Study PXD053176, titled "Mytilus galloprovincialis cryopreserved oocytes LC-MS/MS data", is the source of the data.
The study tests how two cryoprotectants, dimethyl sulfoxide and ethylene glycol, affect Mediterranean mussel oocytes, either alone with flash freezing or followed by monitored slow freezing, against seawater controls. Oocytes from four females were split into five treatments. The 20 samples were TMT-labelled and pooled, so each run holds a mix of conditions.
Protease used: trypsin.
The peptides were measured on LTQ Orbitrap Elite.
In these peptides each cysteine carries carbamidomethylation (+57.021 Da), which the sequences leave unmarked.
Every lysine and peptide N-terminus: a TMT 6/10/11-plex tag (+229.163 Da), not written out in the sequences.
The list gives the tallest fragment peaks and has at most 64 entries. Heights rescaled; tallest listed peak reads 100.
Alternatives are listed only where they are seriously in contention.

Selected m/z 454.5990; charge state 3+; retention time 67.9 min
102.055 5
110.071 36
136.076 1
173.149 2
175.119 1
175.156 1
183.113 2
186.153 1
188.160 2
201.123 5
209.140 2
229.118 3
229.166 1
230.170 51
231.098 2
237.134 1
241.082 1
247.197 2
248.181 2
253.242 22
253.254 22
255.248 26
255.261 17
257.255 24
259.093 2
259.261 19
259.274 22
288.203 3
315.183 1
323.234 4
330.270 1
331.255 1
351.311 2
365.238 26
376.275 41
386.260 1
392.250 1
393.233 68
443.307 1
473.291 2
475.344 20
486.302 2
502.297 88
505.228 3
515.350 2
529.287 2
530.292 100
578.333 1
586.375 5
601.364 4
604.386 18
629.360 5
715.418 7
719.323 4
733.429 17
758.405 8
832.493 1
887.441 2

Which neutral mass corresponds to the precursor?
1360.775 Da [(m/z − 1.00728) × 3].

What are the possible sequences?
YHVEEVK
Estimated probability: 0.99

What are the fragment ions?
376.28 [y1] | 475.34 [y2] | 604.39 [y3] | 733.43 [y4] | 832.49 [y5] | 393.23 [b1] | 530.29 [b2] | 629.36 [b3] | 315.18 [b3++] | 758.41 [b4] | 887.44 [b5] | 586.38 [y3-H2O] | 715.42 [y4-H2O] | 365.24 [a1] | 502.30 [a2] | 601.36 [a3] | 201.12 [int(VE-CO)] | 209.14 [int(HV-CO)] | 229.12 [int(VE)] | 231.10 [int(EE-CO)] | 237.13 [int(HV)] | 241.08 [int(EE-H2O)] | 259.09 [int(EE)] | 102.06 [imm. E] | 110.07 [imm. H] | 136.08 [imm. Y] | 230.17 [tag ion]